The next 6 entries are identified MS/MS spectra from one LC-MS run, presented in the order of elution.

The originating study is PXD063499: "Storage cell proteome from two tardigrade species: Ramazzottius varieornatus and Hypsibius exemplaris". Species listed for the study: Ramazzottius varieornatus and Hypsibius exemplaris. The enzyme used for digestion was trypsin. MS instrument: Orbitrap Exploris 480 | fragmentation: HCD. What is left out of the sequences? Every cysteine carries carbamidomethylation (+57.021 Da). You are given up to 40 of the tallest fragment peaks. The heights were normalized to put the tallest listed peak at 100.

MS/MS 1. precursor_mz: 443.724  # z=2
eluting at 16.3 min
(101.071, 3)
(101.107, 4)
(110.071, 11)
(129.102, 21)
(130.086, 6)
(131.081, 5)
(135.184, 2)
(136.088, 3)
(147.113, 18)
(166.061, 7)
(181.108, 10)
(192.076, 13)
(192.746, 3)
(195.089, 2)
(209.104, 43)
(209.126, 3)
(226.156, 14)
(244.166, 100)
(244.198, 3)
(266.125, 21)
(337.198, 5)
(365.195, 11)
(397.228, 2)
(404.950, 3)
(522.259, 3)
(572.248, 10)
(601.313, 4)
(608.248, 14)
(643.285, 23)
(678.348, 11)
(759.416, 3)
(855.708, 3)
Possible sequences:
- AHGVYDPK - 99%
Cleavages seen: 5 of 7
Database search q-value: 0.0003
Stretches of unproven order: A1-H2, Y5-D6
Interpreted peaks: 147.113 y1, 244.166 y2, 522.259 y4, 678.348 y6, 209.104 b2, 266.125 b3, 365.195 b4, 643.285 b6, 129.102 y1-H2O, 130.086 y1-NH3, 226.156 y2-H2O, 181.108 a2, 337.198 a4, 195.089 int. HG, 101.107 imm(K), 110.071 imm(H)

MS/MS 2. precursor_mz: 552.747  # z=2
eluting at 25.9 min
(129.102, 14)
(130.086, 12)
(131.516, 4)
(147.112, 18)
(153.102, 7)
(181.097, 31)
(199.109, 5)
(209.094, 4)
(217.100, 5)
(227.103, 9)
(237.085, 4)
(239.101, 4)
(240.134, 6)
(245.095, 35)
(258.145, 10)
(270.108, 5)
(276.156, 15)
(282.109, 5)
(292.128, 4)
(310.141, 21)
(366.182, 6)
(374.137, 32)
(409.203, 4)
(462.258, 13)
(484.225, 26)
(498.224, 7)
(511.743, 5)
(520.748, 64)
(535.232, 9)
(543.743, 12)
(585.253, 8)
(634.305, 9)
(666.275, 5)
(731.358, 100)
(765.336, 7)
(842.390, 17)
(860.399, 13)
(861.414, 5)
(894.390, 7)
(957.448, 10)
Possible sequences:
- M[+15.9949]PEPGDSVEK - 99%
Cleavages seen: 7 of 9
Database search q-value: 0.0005
Stretches of unproven order: G5-D6, S7-V8
Interpreted peaks: 147.112 y1, 276.156 y2, 462.258 y4, 634.305 y6, 731.358 y7, 366.182 y7++, 860.399 y8, 957.448 y9, 245.095 b2, 374.137 b3, 129.102 y1-H2O, 130.086 y1-NH3, 258.145 y2-H2O, 842.390 y8-H2O, 181.097 b2-CH4SO, 310.141 b3-CH4SO, 666.275 b7-CH4SO, 765.336 b8-CH4SO, 217.100 a2, 520.748 p-CH4SO++, 543.743 p-H2O++, 199.109 int. PE-CO, 209.094 int. PE-H2O, 227.103 int. PE, 270.108 int. PGD, 585.253 int. PGDSVE

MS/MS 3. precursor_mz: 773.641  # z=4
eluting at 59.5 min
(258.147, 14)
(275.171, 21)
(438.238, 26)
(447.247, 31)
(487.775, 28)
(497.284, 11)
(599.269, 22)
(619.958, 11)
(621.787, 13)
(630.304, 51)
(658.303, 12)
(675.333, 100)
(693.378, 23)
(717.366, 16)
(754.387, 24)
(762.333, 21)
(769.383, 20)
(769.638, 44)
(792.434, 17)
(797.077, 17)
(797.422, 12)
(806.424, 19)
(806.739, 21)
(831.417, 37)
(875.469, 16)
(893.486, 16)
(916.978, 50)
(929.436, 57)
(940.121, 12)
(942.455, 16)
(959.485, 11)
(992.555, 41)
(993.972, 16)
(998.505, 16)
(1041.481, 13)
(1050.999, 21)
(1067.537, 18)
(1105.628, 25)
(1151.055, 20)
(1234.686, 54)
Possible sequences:
- RPLPDNVTVLEPKEEDYHQGVPSSEQK - 90%
Cleavages seen: 12 of 26
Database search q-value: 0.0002
Stretches of unproven order: R1-N6, P12-D16, G20-V21, P22-E25, Q26-K27
Interpreted peaks: 275.171 y2, 675.333 y6, 831.417 y8, 959.485 y9, 630.304 y11++, 929.436 y16++, 619.958 y16+++, 993.972 y17++, 693.378 b6, 792.434 b7, 893.486 b8, 447.247 b8++, 992.555 b9, 1105.628 b10, 1234.686 b11, 916.978 b16++, 998.505 b17++, 754.387 b19+++, 806.424 b21+++, 258.147 y2-NH3, 658.303 y6-NH3, 942.455 y9-NH3, 621.787 y11-NH3++, 1041.481 y18-H2O++, 875.469 b8-H2O, 438.238 b8-H2O++, 487.775 b9-H2O++, 1151.055 b20-NH3++, 769.383 p-NH3++++, 599.269 int. PKEED, 762.333 int. PKEEDY, 769.638 p-NH3++++ 13C

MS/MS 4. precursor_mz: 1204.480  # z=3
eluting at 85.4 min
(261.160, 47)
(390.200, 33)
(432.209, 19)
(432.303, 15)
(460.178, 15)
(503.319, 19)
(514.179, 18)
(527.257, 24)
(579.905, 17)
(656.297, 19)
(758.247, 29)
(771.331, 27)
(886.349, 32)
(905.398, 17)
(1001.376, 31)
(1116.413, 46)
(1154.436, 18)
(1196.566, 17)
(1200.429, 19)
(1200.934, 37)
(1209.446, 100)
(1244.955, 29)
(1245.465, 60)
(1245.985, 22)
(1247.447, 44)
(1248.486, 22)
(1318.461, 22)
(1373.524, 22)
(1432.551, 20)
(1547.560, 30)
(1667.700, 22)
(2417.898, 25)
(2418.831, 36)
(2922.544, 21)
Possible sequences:
- FLESGGEFGQAAPEGDDEDLDNAMDDDDEHENK - 90%
Cleavages seen: 14 of 32
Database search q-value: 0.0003
Stretches of unproven order: F1-L2, S4-A11, P13-L20, H30-K33
Interpreted peaks: 527.257 y4, 656.297 y5, 771.331 y6, 886.349 y7, 1001.376 y8, 1116.413 y9, 1247.447 y10, 1318.461 y11, 1432.551 y12, 1547.560 y13, 2417.898 y21, 1209.446 y21++, 1244.955 y22++, 261.160 b2, 390.200 b3, 1200.429 y21-H2O++, 1200.934 y21-NH3++, 514.179 int. PEGDD, 1245.465 y22++ 13C

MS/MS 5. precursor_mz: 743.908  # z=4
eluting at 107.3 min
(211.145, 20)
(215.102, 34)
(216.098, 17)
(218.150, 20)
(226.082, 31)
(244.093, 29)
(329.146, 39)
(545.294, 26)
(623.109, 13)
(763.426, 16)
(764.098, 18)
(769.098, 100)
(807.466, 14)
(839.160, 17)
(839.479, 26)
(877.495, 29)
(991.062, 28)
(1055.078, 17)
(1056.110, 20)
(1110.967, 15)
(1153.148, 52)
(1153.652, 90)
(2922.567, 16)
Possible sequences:
- DVNEPLPVQNIEEINRVLNIKPTEAK - 90%
Cleavages seen: 8 of 25
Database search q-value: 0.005
Stretches of unproven order: D1-V2, E4-L6, P7-V8, N10-I11, E12-K21, P22-E24, A25-K26
Interpreted peaks: 218.150 y2, 545.294 y5, 877.495 y15++, 991.062 y17++, 1055.078 y18++, 1153.148 y20++, 769.098 y20+++, 215.102 b2, 329.146 b3, 211.145 int. PL, 216.098 int. NE-CO, 226.082 int. NE-H2O, 244.093 int. NE, 1153.652 y20++ 13C

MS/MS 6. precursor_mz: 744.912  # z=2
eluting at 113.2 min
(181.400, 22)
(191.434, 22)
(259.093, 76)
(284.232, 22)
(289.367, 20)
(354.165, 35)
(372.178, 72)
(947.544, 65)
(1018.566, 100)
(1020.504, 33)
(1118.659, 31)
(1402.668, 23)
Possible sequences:
- EELVAALTDSLSLK - 90%
Cleavages seen: 4 of 13
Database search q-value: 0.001
Stretches of unproven order: A6-K14
Interpreted peaks: 947.544 y9, 1018.566 y10, 259.093 b2, 372.178 b3, 354.165 b3-H2O